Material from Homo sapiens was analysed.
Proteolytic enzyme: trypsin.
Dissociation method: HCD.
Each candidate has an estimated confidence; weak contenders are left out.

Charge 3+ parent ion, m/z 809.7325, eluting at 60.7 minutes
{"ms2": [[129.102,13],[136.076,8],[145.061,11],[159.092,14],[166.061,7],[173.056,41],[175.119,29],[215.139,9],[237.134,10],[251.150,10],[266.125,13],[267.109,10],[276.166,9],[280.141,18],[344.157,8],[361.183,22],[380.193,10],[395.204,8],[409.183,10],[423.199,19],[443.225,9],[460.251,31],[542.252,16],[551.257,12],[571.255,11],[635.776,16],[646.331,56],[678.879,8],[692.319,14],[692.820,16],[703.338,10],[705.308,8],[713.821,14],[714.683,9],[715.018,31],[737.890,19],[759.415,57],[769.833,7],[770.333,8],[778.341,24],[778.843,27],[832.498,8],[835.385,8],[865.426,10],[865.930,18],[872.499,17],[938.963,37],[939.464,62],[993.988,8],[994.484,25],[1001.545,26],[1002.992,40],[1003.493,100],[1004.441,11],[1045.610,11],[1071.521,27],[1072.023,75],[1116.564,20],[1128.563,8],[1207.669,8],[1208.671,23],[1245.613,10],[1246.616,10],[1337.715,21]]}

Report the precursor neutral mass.
2426.176 Da, which is the difference m/z − 1.00728 multiplied by 3.

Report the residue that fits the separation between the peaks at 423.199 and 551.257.
The gap is 128.058, which matches glutamine (Q), residue mass 128.059.

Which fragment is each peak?
145.061  a1
159.092  imm W
173.056  b1
175.119  y1
251.150  internal IH
266.125  internal HQ
344.157  y3-NH3
361.183  y3
395.204  a3
423.199  b3
443.225  y4-NH3
460.251  y4
542.252  b8 2+
551.257  b4
646.331  y5
705.308  b11-NH3 2+
713.821  b11 2+
714.683  y17 3+
759.415  y6
769.833  b12-NH3 2+
770.333  b12-NH3 2+ iso1
778.341  b12 2+
778.843  b12 2+ iso1
865.426  y14 2+
865.930  y14 2+ iso1
872.499  y7
938.963  y15 2+
939.464  y15 2+ iso1
993.988  y16-H2O 2+
994.484  y16-NH3 2+
1001.545  y8
1002.992  y16 2+
1071.521  y17 2+
1116.564  y9
1245.613  y10
1246.616  y10 iso1

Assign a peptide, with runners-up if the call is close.
1. [Carbamyl]-EIHQFNRDVEDEILWVGER, probability 0.99